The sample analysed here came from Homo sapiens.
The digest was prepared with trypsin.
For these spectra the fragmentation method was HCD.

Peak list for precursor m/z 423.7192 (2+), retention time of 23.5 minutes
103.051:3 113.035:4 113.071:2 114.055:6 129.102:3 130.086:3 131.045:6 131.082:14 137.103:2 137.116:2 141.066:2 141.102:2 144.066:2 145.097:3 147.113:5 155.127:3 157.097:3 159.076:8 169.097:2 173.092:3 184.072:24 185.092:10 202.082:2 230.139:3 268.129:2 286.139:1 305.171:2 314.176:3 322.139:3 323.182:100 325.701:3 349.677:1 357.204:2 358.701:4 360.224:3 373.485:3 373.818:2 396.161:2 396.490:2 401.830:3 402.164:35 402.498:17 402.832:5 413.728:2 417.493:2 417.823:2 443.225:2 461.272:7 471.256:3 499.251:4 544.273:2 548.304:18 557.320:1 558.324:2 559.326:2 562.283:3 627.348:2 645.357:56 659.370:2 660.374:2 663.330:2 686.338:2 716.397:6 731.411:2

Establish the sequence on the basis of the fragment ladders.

With m/z 423.7192 and charge 2+, the precursor has a neutral mass of 845.424 Da.

y series from the C-terminal end, starting value H2O + H+ (19.018):
y1 147.113: +128.095 = K
y? 360.224: +213.111 = a gap that fits G + R, or N + V (order open)
y? 461.272: +101.048 = T
y? 548.304: +87.032 = S
y? 645.357: +97.053 = P
y? 716.397: +71.040 = A
Delta (MH+ - last y): 130.03 = S with the terminal +43.01

The b ladder begins at 1.007 (a proton) and is read from the N-terminus:
b1 131.045: +130.038 = S with the terminal +43.01
b2 202.082: +71.037 = A

These singly charged ions give only part of the sequence: (+43.01)-SAPST[213.111]K.

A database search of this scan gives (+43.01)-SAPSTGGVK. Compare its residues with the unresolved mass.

- GGV: calculated 213.111, observed 213.111
Whole peptide: calculated 845.424 Da, measured 845.424.

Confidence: almost certain, 99%
Labelled peaks:
* 103.051 = a1
* 129.102 = y1-H2O
* 130.086 = y1-NH3
* 131.045 = b1
* 131.082 = TG-CO internal
* 141.066 = TG-H2O internal
* 141.102 = AP-CO internal
* 147.113 = y1
* 157.097 = GV internal
* 159.076 = TG internal
* 169.097 = AP internal
* 184.072 = b2-H2O
* 185.092 = PS internal
* 202.082 = b2
* 268.129 = PST-H2O internal
* 286.139 = PST internal
* 314.176 = y7-H2O^2
* 323.182 = y7^2
* 358.701 = y8^2
* 360.224 = y4
* 461.272 = y5
* 499.251 = PSTGGV internal
* 548.304 = y6
* 627.348 = y7-H2O
* 645.357 = y7
* 716.397 = y8